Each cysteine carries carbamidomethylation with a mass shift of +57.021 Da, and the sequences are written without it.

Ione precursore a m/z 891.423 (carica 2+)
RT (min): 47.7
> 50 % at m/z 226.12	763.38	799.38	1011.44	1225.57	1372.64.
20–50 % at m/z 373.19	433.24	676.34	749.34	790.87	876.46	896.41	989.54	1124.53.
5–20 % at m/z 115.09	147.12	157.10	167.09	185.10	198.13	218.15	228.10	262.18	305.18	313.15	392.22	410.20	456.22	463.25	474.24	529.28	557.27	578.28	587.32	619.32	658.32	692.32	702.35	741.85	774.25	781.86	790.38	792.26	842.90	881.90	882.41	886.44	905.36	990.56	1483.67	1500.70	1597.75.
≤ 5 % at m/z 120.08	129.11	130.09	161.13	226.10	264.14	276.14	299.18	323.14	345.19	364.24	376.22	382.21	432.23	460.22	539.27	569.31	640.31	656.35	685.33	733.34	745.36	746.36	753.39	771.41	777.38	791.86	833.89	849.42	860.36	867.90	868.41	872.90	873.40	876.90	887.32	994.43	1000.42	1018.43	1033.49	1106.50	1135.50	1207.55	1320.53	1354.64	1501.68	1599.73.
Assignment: PSPQFTLDFGNDASSAK, probability 0.99
PTMs: none
Theoretical neutral mass: 1780.8268 Da
Share of listed intensity explained: 61%
Protein: Programmed cell death protein 2-like (PDCD2L, Q9BRP1)
Residues: 138-154
Organism: Homo sapiens
Precursor neutral mass: 1780.831 Da
Order not fixed by the main ion series: A16-K17
Peak labels: y15++ 799.38 | int(PQ) 226.12 | y10 1011.44 | y12 1225.57 | y13 1372.64 | y9 896.41 | y11 1124.53 | y8 749.34 | int(PQF) 373.19 | y15-NH3++ 790.87 | y5 463.25 | b4 410.20 | int(PQFTLD) 702.35 | y4 392.22 | y16++ 842.90 | b5 557.27 | y15-H2O++ 790.38 | int(PQFT) 474.24 | y15 1597.75 | y3 305.18 | b6 658.32 | b8 886.44 | y7 692.32 | y14-H2O++ 741.85 | y6 578.28 | a5 529.28 | int(PQFTL) 587.32 | y14 1500.70 | int(SPQ) 313.15 | y14-NH3 1483.67 | y2 218.15 | b7-H2O 753.39 | b6-H2O 640.31 | y13-H2O 1354.64 | y16-H2O++ 833.89 | b7 771.41 | b3-H2O 264.14 | b9 1033.49 | b5-H2O 539.27

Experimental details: This one is from Homo sapiens. Fragmentation method: HCD.